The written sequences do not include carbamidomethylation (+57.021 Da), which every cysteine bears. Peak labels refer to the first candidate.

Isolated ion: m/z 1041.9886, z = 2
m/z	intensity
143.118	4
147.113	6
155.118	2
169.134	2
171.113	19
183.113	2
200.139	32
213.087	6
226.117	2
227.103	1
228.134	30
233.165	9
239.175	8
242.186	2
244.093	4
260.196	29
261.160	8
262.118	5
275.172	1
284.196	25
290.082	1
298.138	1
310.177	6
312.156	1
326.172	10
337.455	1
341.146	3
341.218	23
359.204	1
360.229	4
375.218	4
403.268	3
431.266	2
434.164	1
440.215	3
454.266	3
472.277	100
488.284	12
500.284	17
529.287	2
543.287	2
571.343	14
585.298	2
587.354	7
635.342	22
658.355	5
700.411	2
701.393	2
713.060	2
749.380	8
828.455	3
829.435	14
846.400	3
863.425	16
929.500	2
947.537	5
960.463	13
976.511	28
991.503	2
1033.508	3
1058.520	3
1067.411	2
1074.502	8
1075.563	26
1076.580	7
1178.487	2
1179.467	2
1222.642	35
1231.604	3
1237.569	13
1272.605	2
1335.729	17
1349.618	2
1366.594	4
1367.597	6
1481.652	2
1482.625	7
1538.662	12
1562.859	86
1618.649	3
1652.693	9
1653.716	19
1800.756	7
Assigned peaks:
143.118 a2
147.113 y1
171.113 b2
242.186 y2-H2O
260.196 y2
284.196 b3
312.156 internal VPD
326.172 internal EVP
375.218 y3
403.268 a4
431.266 b4
434.164 internal FNGD
454.266 y4-H2O
472.277 y4
571.343 y5
585.298 b6-NH3
829.435 y7
846.400 b8
960.463 y8
1074.502 y9
1237.569 y10
1366.594 y11
1367.597 y11+i
1481.652 y12
1538.662 y13
1652.693 y14
Putative peptide: VALFNGDEYNMEEVPDLK (confidence 99%)
Chemical formula: C92H139N21O32S; Theoretical neutral mass: 2081.9616 Da; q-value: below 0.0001; Measured neutral mass: 2081.963 Da; Order not shown by the fragments: V1-A2

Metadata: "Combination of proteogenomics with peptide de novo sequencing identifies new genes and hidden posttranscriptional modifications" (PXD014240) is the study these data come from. The sample was obtained from Sordaria macrospora. Experimental condition: strain: R19027 (wild type); genotype: wild type; genome: PRJNA391581; material: mycelium; time: 7 days; medium: BMM liquid medium; method: trypsin digestion, pH 8. Proteins were subjected to digestion with trypsin.